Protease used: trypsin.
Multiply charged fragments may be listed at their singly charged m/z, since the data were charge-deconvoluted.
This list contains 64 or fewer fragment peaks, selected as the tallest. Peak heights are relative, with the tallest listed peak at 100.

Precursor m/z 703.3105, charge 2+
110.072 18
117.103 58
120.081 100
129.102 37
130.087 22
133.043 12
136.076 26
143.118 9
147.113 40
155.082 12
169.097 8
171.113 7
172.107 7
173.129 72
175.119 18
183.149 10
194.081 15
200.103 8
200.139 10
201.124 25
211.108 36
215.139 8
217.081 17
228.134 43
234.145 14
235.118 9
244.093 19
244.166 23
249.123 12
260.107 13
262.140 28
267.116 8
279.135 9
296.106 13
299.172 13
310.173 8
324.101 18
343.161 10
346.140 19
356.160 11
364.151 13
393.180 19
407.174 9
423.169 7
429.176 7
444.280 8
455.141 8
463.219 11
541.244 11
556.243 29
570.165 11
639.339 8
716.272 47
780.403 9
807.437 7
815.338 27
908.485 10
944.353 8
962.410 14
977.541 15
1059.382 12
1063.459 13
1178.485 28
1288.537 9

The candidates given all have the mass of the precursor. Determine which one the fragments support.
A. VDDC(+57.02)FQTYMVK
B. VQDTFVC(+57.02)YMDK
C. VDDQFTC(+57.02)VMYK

Answer: B

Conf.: 99%
Peaks accounted for: 120.081 [imm F], 716.272 [y5], 228.134 [b2], 147.113 [y1], 129.102 [y1-H2O], 211.108 [b2-NH3], 556.243 [y4], 262.140 [y2], 1178.485 [y9], 815.338 [y6], 136.076 [imm Y], 130.087 [y1-NH3], 393.180 [y3], 346.140 [int DTF-H2O], 244.093 [int QD], 324.101 [int C(+57.02)Y], 217.081 [int DT], 962.410 [y7], 260.107 [int VC(+57.02)], 296.106 [int C(+57.02)Y-CO], 1063.459 [y8], 364.151 [int DTF], 249.123 [int TF], 133.043 [imm C(cam)], 570.165 [int C(+57.02)YMD], 463.219 [int DTFV], 343.161 [b3], 200.139 [a2], 1288.537 [y10-H2O], 407.174 [int FVC(+57.02)], 455.141 [int C(+57.02)YM], 423.169 [int VC(+57.02)Y]